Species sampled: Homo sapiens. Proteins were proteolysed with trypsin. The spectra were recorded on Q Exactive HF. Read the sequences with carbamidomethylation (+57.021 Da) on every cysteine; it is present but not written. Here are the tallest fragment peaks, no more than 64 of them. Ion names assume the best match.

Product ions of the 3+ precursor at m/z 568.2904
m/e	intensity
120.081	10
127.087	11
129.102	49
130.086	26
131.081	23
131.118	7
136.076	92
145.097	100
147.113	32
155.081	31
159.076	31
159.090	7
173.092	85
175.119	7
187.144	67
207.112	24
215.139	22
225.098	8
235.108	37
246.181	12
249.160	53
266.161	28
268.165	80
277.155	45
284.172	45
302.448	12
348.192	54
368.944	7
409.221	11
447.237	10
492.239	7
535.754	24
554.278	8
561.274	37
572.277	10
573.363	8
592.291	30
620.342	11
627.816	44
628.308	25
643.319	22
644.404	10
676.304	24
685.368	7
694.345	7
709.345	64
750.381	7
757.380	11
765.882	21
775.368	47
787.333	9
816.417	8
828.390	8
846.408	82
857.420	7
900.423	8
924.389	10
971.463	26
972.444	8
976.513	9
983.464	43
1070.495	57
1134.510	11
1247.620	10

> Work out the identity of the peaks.
145.097 [a2] | 136.076 [Imm-Y] | 173.092 [b2] | 846.408 [y7] | 268.165 [b3-H2O] | 187.144 [internal TL-CO] | 709.345 [y12 2+] | 1070.495 [y9] | 348.192 [internal LYA] | 249.160 [internal LY-CO] | 129.102 [y1-H2O] | 775.368 [y6] | 284.172 [y2] | 277.155 [internal LY] | 627.816 [y11 2+] | 983.464 [y8] | 561.274 [y4] | 235.108 [internal YA] | 147.113 [y1] | 155.081 [b2-H2O] | 592.291 [y10 2+] | 266.161 [y2-H2O] | 130.086 [y1-NH3] | 676.304 [y5] | 207.112 [internal YA-CO] | 535.754 [y9 2+] | 215.139 [internal TL] | 765.882 [y13 2+] | 757.380 [y13-NH3 2+] | 409.221 [internal ALSH] | 447.237 [y3] | 225.098 [internal SH] | 816.417 [y14 2+] | 492.239 [y8 2+]

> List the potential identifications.
ATLYALSHAVN[Deamidated]NYHK
Confidence: 95%

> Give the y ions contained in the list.
y1, y2, y3, y4, y5, y6, y7, y8, y9, y10, y11, y12, y13 and y14.

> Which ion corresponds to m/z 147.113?
m/z 147.113 represents y1, namely the last residue (K), charge 1+.

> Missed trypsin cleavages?
It has none.

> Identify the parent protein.
Apolipoprotein B-100 (APOB, P04114), residues 440 to 454.